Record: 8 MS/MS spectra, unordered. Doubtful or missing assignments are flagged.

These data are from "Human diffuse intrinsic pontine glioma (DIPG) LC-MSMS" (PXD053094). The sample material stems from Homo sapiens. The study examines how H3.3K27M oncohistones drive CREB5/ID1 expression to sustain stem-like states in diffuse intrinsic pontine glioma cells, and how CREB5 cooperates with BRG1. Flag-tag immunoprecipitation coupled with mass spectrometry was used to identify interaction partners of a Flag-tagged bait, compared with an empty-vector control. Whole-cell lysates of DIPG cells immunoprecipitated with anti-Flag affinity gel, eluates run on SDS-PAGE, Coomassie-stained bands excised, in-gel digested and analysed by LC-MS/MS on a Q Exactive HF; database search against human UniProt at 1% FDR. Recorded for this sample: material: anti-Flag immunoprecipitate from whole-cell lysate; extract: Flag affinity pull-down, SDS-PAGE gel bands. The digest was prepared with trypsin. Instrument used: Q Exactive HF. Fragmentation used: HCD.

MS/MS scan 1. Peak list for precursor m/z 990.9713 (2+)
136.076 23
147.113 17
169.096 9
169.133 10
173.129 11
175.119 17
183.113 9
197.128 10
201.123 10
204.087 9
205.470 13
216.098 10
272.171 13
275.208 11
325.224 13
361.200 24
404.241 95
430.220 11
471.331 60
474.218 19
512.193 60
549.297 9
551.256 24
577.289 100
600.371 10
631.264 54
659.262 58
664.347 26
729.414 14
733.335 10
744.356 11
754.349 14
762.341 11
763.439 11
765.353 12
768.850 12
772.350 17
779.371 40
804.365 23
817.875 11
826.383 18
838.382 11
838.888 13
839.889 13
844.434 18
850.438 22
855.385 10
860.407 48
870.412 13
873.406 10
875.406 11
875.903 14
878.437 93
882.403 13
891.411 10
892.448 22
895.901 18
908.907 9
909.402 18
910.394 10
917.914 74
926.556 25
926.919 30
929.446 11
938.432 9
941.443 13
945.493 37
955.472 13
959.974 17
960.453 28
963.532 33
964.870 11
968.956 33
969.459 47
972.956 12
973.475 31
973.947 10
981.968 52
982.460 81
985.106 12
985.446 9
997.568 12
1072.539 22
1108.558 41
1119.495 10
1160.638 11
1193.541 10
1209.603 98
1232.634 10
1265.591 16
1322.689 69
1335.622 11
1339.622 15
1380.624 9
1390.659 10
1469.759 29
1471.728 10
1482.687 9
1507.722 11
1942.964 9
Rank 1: RGFC(triox)FITYTDEEPVKK
Confidence: 0.90
Monoisotopic mass: 1979.9299 Da | Order not fixed by the main ion series: R1-F3, P13-V14
Peak annotations: Y immonium 136.076 | y1 147.113 | y2 275.208 | int PVK 325.224 | b3 361.200 | y4 471.331 | b4 512.193 | y5 600.371 | a5 631.264 | b5 659.262 | y6 729.414 | a6 744.356 | b6 772.350 | y7 844.434 | b7-H2O 855.385 | y14-H2O++ 875.406 | y14-NH3++ 875.903 | b15-H2O++ 908.907 | b15-NH3++ 909.402 | b15++ 917.914 | y8 945.493 | precursor-H2O++ 981.968 | precursor-NH3++ 982.460 | y9 1108.558 | b9-H2O 1119.495 | y10 1209.603 | y11 1322.689 | y12 1469.759

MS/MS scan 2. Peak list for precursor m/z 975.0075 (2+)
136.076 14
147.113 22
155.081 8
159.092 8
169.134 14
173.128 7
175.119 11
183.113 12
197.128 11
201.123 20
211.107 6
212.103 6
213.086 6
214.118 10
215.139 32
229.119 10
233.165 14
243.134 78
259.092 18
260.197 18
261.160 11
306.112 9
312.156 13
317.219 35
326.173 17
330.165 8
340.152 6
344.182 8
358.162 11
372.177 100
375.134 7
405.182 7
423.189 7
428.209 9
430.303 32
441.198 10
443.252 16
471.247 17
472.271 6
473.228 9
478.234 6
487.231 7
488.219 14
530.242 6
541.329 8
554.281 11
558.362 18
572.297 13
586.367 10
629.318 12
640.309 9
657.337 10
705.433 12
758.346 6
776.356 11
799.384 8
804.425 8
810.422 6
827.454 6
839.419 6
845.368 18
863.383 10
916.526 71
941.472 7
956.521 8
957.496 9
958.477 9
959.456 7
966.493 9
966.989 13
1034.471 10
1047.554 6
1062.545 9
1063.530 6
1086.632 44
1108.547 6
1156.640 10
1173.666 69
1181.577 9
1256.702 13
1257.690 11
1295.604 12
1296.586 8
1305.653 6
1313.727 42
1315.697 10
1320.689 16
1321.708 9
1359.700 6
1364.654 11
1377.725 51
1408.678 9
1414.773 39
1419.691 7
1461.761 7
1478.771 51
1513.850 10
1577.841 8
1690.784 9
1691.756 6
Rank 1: IEEVTGM(ox)SIGPNFQLGLK
Confidence: 0.99
Monoisotopic mass: 1947.9976 Da | Order not fixed by the main ion series: I1-E2, I9-G10, P11-N12
Peak annotations: y1 147.113 | int GP 155.081 | int VT-CO 173.128 | int VT-H2O 183.113 | int VT 201.123 | int EV-H2O 211.107 | int PN 212.103 | a2 215.139 | int EV 229.119 | b2 243.134 | int EE 259.092 | y2 260.197 | int TGM(ox) 306.112 | int EVT-H2O 312.156 | y3 317.219 | int EVT 330.165 | int EEV-H2O 340.152 | a3 344.182 | int EEV 358.162 | b3 372.177 | int VTGM(ox) 405.182 | y4 430.303 | a4 443.252 | b4 471.247 | int PNFQ 487.231 | b5-H2O 554.281 | y5 558.362 | b5 572.297 | b6 629.318 | int PNFQLG 657.337 | y6 705.433 | b7-H2O 758.346 | b7 776.356 | b8-CH4SO 799.384 | b8-H2O 845.368 | b8 863.383 | y8 916.526 | y9-NH3 956.521 | precursor-NH3++ 966.493 | precursor-NH3++ M+1 966.989 | y10 1086.632 | y11-NH3 1156.640 | y11 1173.666 | y12-CH4SO 1256.702 | y13-CH4SO 1313.727 | y12 1320.689 | y13-H2O 1359.700 | y13 1377.725 | y14-CH4SO 1414.773 | y14 1478.771 | y15-CH4SO 1513.850 | y15 1577.841

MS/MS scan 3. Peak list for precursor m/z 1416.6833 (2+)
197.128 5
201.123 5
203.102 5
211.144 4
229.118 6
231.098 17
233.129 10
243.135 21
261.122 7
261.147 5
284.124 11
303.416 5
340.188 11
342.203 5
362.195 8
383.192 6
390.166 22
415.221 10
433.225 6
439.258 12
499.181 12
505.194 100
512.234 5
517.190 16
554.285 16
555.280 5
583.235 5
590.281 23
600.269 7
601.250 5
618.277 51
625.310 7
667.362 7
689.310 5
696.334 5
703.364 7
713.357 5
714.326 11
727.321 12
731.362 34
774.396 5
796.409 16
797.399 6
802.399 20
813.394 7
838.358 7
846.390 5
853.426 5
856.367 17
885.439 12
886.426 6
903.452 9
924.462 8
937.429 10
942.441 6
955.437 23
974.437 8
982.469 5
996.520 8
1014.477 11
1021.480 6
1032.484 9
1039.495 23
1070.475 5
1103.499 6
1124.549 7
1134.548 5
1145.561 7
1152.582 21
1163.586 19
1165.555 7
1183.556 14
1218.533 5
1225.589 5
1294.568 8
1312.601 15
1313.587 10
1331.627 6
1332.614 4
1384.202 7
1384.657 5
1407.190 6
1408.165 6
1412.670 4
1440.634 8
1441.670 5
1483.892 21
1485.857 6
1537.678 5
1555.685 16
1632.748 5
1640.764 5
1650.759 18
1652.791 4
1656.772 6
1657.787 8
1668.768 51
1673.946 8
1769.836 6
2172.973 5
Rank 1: GDSAGEPLEVDLEGADIPYEDIIATEI isolated at M+1
Confidence: 0.99
Monoisotopic mass: 2830.3284 Da | Order not fixed by the main ion series: G1-E6, P7-L8, G14-A15, P18-Y19, E20-D21, E26-I27
Peak annotations: y2-H2O 243.135 | y2 261.147 | int GEP 284.124 | int EPL 340.188 | int LEV 342.203 | y3 362.195 | int PYE 390.166 | y4-H2O 415.221 | y4 433.225 | int PLEV 439.258 | b6-H2O 499.181 | int PYED 505.194 | b6 517.190 | int PLEVD 554.285 | int PYEDI 618.277 | b8 727.321 | int PYEDII 731.362 | b9-H2O 838.358 | b9 856.367 | y8-H2O 885.439 | y8 903.452 | b10-H2O 937.429 | b10 955.437 | b11 1070.475 | y10-H2O 1145.561 | y10 1163.586 | b12-H2O 1165.555 | b12 1183.556 | b13-H2O 1294.568 | b13 1312.601 | precursor-H2O++ 1407.190 | b15 1440.634 | b16-H2O 1537.678 | b16 1555.685 | a17 1640.764 | b17-H2O 1650.759 | b17 1668.768 | b21 2172.973

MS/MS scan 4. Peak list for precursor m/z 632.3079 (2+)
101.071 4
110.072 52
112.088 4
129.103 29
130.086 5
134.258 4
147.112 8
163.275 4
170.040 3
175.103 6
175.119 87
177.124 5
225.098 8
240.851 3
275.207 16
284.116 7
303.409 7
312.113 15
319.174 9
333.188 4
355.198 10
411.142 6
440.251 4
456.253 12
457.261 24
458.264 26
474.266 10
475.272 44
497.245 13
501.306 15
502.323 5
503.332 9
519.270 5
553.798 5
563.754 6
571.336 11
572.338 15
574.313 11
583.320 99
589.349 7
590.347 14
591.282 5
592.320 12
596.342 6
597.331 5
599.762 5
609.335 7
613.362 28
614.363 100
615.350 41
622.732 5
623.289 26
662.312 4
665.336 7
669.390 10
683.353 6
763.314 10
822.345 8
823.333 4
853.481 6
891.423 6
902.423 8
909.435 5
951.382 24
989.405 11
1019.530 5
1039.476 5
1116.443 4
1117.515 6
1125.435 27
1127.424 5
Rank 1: SRS(ph)PSPAPEKK
Confidence: 0.50
Competing matches: S(ph)RSPSPAPEKK (confidence 0.50)
Peak annotations, taking the likeliest candidate: R-NH3 immonium 112.088 | y1-H2O 129.103 | y1-NH3 130.086 | y1 147.112 | y2 275.207 | int PEK 355.198 | b3 411.142 | b5-H3PO4 497.245 | y4 501.306 | y5 572.338 | precursor-H3PO4++ 583.320 | b7-H3PO4 665.336 | y6 669.390 | b7 763.314 | y8 853.481 | b9-H3PO4 891.423 | b9 989.405 | b10-H3PO4 1019.530 | b10 1117.515

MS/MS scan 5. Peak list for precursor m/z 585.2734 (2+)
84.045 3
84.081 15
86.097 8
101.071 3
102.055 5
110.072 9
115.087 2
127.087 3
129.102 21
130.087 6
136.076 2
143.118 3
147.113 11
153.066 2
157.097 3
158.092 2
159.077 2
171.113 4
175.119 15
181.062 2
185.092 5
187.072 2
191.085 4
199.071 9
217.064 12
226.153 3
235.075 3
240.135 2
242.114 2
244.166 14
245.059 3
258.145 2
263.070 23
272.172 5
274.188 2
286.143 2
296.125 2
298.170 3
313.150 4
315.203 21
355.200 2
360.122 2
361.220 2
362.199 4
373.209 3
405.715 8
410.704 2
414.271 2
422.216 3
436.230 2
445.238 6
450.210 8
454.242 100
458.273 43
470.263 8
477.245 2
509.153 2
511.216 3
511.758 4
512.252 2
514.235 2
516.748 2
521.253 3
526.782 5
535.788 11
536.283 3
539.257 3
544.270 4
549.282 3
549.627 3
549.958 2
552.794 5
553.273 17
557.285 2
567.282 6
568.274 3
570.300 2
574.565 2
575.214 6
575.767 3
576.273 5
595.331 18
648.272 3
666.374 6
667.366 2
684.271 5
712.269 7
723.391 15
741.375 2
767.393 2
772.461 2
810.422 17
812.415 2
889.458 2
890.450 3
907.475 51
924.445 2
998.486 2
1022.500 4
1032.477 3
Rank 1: M(ox)DPSGAHPSVR
Confidence: 0.99
Monoisotopic mass: 1168.5295 Da | Order not fixed by the main ion series: none
Peak annotations: H immonium 110.072 | int PS-CO 157.097 | y1-NH3 158.092 | y1 175.119 | int PS 185.092 | b2-CH4SO 199.071 | a2 235.075 | int PSG 242.114 | b2-H2O 245.059 | b2 263.070 | y2 274.188 | b3-CH4SO 296.125 | y5++ 298.170 | int PSGA 313.150 | b3 360.122 | y3 361.220 | y7++ 362.199 | y8++ 405.715 | y9-H2O++ 445.238 | int PSGAH 450.210 | y9++ 454.242 | y4 458.273 | b6-CH4SO 511.216 | y10++ 511.758 | precursor-CH4SO++ 553.273 | b6 575.214 | precursor-H2O++ 576.273 | y5 595.331 | b7-CH4SO 648.272 | y6 666.374 | b7 712.269 | y7 723.391 | y8 810.422 | y9-H2O 889.458 | y9-NH3 890.450 | y9 907.475 | y10 1022.500

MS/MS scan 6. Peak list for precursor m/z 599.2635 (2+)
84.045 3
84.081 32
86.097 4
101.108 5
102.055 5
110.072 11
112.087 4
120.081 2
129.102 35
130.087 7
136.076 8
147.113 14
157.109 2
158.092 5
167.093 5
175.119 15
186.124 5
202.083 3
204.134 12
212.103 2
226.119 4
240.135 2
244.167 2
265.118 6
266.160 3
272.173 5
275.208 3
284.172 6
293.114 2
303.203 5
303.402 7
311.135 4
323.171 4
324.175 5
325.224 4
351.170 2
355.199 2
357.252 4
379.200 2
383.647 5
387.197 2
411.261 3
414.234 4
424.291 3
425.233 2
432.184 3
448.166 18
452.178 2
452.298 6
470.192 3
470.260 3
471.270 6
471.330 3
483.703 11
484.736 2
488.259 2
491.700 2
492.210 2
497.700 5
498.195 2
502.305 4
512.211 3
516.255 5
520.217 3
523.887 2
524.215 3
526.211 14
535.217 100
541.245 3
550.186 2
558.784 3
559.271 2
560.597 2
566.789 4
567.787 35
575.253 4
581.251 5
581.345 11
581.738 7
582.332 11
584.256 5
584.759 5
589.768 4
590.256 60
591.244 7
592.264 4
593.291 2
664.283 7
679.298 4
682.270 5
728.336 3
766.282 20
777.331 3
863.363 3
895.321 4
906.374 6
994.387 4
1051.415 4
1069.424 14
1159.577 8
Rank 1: SKYHPDEVGK + a calcium ion in place of two protons (+37.947 Da) (site open)
Confidence: 0.80
Competing matches: KSYHPDEVGK plus a calcium ion in place of two protons (+37.947 Da), site not determined (confidence 0.10)
Peak annotations, taking the likeliest candidate: K-NH3 immonium 84.081 | K immonium 101.108 | H immonium 110.072 | y1-H2O 129.102 | y1-NH3 130.087 | Y immonium 136.076 | y1 147.113 | y2-H2O 186.124 | y2 204.134 | y5++ 293.114 | y3 303.203 | b3 379.200 | b7++ 448.166 | y4-H2O 452.178 | y4 470.192 | a4 488.259 | y8++ 491.700 | b8++ 497.700 | b4 516.255 | b9++ 526.211 | precursor-H2O++ 590.256 | y6 682.270 | b6 728.336 | b7 895.321 | b8 994.387 | b9 1051.415

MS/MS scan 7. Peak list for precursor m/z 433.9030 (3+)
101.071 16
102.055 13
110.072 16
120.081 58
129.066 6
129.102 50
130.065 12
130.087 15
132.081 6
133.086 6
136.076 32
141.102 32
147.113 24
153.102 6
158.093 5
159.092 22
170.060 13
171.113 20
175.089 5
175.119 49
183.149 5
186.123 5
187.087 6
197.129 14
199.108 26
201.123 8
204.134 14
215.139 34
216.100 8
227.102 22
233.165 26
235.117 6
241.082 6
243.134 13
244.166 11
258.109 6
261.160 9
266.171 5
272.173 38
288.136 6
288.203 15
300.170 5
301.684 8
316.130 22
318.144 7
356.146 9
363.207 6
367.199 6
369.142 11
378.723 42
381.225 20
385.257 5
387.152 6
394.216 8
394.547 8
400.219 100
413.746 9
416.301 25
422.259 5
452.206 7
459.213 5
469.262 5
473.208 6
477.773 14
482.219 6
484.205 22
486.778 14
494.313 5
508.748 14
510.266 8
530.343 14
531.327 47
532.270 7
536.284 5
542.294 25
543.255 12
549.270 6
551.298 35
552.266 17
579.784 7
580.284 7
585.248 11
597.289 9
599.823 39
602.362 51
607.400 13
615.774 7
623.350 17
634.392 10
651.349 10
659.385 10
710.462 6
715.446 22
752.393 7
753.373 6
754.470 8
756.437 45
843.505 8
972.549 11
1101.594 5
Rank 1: TPEEQLADKLR
Confidence: 0.99
Monoisotopic mass: 1298.6830 Da | Order not fixed by the main ion series: none
Peak annotations: Q immonium 101.071 | E immonium 102.055 | y1-NH3 158.093 | a2 171.113 | y1 175.119 | b2 199.108 | y2 288.203 | y5++ 301.684 | int PEE 356.146 | int EEQ-H2O 369.142 | int EEQ 387.152 | y10+++ 400.219 | y7-NH3++ 413.746 | y3 416.301 | y7++ 422.259 | y8-H2O++ 477.773 | int PEEQ 484.205 | y8++ 486.778 | y4 531.327 | y9-H2O++ 542.294 | y9++ 551.298 | b5 585.248 | int PEEQL 597.289 | y10++ 599.823 | y5 602.362 | y6 715.446 | y7 843.505 | y8 972.549 | y9 1101.594

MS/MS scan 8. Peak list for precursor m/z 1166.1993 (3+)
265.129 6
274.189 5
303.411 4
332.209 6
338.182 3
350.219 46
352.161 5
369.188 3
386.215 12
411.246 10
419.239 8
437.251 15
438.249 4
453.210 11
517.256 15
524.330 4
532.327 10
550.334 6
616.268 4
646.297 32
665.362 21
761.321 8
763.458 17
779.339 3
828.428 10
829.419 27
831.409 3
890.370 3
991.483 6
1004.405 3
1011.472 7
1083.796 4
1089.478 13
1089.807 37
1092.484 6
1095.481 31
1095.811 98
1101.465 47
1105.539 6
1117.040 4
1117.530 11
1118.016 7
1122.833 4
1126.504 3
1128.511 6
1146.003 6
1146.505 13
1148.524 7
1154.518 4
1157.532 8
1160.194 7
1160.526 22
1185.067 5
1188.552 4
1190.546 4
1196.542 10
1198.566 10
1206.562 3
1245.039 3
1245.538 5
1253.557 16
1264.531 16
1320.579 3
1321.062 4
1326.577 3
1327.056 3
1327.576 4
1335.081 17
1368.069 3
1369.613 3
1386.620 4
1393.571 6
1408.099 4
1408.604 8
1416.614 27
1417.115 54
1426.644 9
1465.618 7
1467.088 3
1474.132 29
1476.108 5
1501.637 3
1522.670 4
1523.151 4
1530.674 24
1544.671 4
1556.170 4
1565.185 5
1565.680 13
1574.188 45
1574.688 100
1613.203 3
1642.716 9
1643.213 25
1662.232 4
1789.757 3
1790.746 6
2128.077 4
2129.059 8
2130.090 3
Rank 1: IVHSLDYYNTCEYPNEDEM(ox)PNRCGIIHVR
Confidence: 0.85
Competing matches: something unlisted (confidence 0.15)
Monoisotopic mass: 3495.5646 Da | Order not fixed by the main ion series: I1-V2, C11-I25, V28-R29
Peak annotations: y2 274.189 | b3-H2O 332.209 | int HSL 338.182 | b3 350.219 | y3 411.246 | b4-H2O 419.239 | b4 437.251 | int HSLD 453.210 | y4 524.330 | b5-H2O 532.327 | b5 550.334 | b11-H2O++ 646.297 | b6 665.362 | b7 828.428 | b8 991.483 | y27+++ 1095.481 | y27+++ M+1 1095.811 | b9 1105.539 | y19++ 1146.003 | y19++ M+1 1146.505 | precursor-H2O+++ 1160.194 | precursor-NH3+++ 1160.526 | y20++ 1196.542 | y21-NH3++ 1245.039 | y21-NH3++ M+1 1245.538 | y21++ 1253.557 | y22-NH3++ 1326.577 | y22++ 1335.081 | b23-NH3++ 1393.571 | y23-NH3++ 1408.099 | y23-NH3++ M+1 1408.604 | y23++ 1416.614 | y23++ M+1 1417.115 | y24-NH3++ 1465.618 | y24++ 1474.132 | y25++ 1530.674 | y26-H2O++ 1565.185 | y26-NH3++ 1565.680 | y26++ 1574.188 | y26++ M+1 1574.688 | y27++ 1642.716 | y27++ M+1 1643.213